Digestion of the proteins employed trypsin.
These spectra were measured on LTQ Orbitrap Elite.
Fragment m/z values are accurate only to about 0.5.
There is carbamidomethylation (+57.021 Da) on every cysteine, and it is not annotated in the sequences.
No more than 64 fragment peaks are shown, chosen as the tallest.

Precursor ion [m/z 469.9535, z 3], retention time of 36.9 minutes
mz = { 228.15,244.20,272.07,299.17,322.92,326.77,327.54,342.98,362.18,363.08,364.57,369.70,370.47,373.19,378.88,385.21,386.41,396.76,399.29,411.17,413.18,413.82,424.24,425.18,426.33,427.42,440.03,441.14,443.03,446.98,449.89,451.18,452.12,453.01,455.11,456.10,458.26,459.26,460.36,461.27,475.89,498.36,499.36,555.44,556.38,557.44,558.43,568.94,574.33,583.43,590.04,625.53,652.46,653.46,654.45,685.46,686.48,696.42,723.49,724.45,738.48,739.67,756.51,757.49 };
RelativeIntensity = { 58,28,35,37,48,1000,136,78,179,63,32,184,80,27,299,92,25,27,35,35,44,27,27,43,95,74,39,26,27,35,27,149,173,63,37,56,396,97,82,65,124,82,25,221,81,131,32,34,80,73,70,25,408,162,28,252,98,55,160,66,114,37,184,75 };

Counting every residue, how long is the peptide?
13 amino acid residues.

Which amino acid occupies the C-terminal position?
R (arginine).

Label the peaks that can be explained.
385.21 y3
498.36 y4
555.44 y5
652.46 y6
326.77 y6 2+
723.49 y7
362.18 y7 2+
426.33 y8 2+
475.89 y9 2+
244.20 b2
458.26 b4
557.44 b5
685.46 b6
756.51 b7
378.88 b7 2+
738.48 b7-H2O
386.41 y3 isotope
459.26 b4 isotope
499.36 y4 isotope
556.38 y5 isotope
558.43 b5 isotope
653.46 y6 isotope
686.48 b6 isotope
724.45 y7 isotope
739.67 b7-H2O isotope
757.49 b7 isotope

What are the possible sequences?
SRVDVKAPGIIPR (confidence 0.99)

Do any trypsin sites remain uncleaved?
The peptide has 2, after R2 and K6.

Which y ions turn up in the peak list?
y3, y4, y5, y6, y7, y8 and y9.

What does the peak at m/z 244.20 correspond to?
The peak at m/z 244.20 is b2: the first 2 residues (SR), charge 1+.

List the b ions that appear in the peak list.
b2, b4, b5, b6 and b7.